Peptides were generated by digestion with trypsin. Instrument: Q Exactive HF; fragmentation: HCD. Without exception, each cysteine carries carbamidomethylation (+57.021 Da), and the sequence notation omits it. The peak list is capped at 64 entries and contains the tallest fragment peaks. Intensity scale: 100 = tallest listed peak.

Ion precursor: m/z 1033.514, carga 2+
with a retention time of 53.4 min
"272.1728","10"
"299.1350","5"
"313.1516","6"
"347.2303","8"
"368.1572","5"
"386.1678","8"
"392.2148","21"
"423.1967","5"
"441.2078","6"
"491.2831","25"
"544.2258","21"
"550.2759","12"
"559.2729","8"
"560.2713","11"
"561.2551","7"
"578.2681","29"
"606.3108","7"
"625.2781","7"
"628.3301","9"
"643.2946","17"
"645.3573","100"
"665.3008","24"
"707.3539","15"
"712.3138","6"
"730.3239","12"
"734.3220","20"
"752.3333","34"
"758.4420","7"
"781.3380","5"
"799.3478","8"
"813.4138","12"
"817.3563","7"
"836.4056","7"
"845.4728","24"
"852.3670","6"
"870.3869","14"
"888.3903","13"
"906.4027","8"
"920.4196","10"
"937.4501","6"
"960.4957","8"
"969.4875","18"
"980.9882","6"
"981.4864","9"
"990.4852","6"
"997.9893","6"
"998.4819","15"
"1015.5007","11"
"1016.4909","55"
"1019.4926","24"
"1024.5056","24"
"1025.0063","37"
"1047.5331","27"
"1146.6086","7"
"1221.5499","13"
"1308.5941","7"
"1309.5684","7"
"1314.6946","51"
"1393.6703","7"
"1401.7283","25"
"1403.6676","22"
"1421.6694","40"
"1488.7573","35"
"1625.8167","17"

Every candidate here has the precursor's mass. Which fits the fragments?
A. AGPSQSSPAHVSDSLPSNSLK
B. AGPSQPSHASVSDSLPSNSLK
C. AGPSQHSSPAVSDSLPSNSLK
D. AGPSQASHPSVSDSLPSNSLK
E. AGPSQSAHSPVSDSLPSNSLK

Candidate C. For the b and y ions, the match counts are 19 for A, 18 for B, 24 for C, 18 for D and 18 for E.

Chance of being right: 99%
Explained peaks: int(PSN) 299.1350 | b4 313.1516 | y3 347.2303 | int(PSNS) 386.1678 | b5-H2O 423.1967 | b5 441.2078 | a6 550.2759 | b6 578.2681 | y6-NH3 628.3301 | y6 645.3573 | b7 665.3008 | b8-H2O 734.3220 | b8 752.3333 | y7 758.4420 | y16^2+ 813.4138 | y8 845.4728 | b10 920.4196 | y9 960.4957 | y19^2+ 969.4875 | y20^2+ 997.9893 | b11 1019.4926 | prec-H2O^2+ 1024.5056 | prec-NH3^2+ 1025.0063 | y10 1047.5331 | y11 1146.6086 | b13 1221.5499 | b14 1308.5941 | y13 1314.6946 | a15 1393.6703 | y14 1401.7283 | b15-H2O 1403.6676 | b15 1421.6694 | y15 1488.7573 | y16 1625.8167